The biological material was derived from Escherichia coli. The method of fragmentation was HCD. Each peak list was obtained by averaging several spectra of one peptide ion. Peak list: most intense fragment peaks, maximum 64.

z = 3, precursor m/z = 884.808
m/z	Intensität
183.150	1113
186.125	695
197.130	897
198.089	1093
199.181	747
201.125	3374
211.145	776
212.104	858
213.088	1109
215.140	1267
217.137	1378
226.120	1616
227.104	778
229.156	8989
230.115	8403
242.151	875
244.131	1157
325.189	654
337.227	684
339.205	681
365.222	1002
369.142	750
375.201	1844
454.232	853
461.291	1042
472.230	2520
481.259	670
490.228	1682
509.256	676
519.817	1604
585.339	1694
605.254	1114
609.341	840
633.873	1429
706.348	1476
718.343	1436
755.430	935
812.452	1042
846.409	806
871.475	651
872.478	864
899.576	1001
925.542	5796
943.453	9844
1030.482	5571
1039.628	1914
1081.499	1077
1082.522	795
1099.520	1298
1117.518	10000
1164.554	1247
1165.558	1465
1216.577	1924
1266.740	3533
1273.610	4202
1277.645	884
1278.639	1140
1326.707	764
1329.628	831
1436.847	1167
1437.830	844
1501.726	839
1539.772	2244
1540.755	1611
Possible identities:
1) DLIGKIDGILLDLGVSSPQLDDAER (prob. 99%)
Formula: C115H194N30O41 | Theoretical neutral mass: 2651.4018 Da | Cleavages seen: 16 of 24 | Order taken from the database: D1-D7, A23-R25
Assigned peaks: 186.125: int. GK | 201.125: a2 | 226.120: int. PQ | 242.151: int. QL | 244.131: int. GVS | 339.205: int. PQL | 375.201: y3 | 454.232: int. PQLD | 472.230: y8++ | 490.228: y4 | 519.817: b10++ | 605.254: y5 | 633.873: b12++ | 718.343: y6 | 755.430: b7 | 812.452: b8 | 846.409: y7 | 925.542: b9 | 943.453: y8 | 1030.482: y9 | 1099.520: y10-H2O | 1117.518: y10 | 1216.577: y11 | 1266.740: b12 | 1273.610: y12 | 1326.707: precursor++ | 1436.847: b14 | 1437.830: b14 13C | 1501.726: y14